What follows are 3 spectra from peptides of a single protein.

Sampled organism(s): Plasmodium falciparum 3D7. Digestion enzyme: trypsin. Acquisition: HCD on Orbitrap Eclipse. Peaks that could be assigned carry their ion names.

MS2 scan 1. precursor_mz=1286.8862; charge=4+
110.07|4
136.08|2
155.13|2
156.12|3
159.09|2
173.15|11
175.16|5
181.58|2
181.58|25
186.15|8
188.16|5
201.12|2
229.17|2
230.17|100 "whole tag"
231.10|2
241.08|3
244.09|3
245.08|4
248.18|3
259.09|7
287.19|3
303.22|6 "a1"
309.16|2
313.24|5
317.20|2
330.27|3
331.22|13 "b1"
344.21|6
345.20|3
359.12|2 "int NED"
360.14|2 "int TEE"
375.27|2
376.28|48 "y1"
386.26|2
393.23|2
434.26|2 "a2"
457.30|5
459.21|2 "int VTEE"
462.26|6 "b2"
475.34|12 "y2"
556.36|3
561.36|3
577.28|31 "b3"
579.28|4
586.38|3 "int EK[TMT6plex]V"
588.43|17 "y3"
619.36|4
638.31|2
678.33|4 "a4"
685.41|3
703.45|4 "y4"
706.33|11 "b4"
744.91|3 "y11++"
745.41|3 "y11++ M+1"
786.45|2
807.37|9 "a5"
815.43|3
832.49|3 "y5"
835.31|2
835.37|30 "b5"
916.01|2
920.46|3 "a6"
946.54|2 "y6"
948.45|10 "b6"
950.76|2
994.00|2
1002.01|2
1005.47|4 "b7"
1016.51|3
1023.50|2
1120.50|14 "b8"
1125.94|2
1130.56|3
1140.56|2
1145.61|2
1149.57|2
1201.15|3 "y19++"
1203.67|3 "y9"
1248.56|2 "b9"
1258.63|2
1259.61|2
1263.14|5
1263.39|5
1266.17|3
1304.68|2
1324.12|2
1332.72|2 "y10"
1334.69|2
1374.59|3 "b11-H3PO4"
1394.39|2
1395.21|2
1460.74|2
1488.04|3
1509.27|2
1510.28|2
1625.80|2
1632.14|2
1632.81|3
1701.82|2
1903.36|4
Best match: [TMT6plex]-TMDEEIGDQGS[Phospho]VAEK[TMT6plex]VEEEELVTEEVIEREGSINEDIVK[TMT6plex]
Estimated probability: 85%
Runners-up: [TMT6plex]-TMDEEIGDQGSVAEK[TMT6plex]VEEEELVT[Phospho]EEVIEREGSINEDIVK[TMT6plex], 15%
Localization is not certain.

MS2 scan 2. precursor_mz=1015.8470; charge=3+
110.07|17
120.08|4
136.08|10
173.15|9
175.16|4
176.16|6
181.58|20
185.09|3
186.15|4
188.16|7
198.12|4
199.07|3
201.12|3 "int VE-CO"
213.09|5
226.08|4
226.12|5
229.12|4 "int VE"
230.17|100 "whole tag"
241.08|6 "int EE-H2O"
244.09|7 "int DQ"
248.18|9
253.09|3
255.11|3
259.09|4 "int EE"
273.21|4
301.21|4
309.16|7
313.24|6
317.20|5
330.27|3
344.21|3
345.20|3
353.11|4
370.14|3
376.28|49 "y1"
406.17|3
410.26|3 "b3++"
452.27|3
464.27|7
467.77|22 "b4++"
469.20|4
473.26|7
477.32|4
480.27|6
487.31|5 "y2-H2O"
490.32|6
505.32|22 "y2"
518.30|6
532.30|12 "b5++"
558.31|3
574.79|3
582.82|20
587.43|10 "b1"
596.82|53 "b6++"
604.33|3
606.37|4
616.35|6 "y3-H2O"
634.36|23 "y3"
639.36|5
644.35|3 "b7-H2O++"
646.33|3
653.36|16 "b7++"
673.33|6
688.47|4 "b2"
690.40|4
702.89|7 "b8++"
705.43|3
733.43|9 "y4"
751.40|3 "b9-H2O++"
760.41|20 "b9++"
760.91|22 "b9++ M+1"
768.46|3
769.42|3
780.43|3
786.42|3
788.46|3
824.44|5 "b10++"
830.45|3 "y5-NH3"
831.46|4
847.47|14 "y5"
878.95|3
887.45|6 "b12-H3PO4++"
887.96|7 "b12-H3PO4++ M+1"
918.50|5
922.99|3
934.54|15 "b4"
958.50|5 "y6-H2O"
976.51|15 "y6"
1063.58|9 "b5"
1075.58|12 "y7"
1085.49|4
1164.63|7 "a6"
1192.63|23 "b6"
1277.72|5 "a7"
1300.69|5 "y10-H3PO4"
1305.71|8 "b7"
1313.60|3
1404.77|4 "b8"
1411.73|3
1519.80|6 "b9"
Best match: [TMT6plex]-K[TMT6plex]TMDEEIVDQGS[Phospho]VVENVEEK[TMT6plex]
Estimated probability: 99%

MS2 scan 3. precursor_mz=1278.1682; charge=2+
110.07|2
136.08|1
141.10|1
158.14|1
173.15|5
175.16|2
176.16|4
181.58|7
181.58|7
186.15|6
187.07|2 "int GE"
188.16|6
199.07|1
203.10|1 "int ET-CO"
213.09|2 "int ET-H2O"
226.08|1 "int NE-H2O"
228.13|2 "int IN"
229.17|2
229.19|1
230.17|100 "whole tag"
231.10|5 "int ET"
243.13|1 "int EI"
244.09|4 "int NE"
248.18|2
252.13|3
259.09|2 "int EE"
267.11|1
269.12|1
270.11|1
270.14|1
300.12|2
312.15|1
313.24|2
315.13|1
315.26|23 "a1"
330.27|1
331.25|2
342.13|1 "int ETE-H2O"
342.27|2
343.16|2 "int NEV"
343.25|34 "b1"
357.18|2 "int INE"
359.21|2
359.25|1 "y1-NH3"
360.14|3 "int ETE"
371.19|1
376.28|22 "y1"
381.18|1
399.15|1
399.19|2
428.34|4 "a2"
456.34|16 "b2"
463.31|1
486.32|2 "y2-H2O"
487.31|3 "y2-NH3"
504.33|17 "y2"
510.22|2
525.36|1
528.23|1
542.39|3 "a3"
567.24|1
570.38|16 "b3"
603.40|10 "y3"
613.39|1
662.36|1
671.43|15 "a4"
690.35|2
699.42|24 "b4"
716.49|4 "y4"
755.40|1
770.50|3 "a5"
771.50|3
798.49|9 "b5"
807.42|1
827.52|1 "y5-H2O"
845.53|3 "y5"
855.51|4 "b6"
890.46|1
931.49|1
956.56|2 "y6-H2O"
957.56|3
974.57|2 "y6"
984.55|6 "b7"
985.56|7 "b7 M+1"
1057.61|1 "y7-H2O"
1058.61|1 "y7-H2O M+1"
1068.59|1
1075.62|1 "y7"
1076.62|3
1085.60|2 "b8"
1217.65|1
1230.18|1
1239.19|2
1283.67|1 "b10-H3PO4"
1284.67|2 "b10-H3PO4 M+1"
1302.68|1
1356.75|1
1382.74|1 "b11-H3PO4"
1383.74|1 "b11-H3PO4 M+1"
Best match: [TMT6plex]-LINEVGETES[Phospho]VTEEIVQK[TMT6plex]
Estimated probability: 85%
Runners-up: [TMT6plex]-LINEVGET[Phospho]ESVTEEIVQK[TMT6plex], 10%
Localization is not certain.

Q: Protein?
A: Antigen 332, DBL-like protein (PF3D7_1149000, Q8IHN4).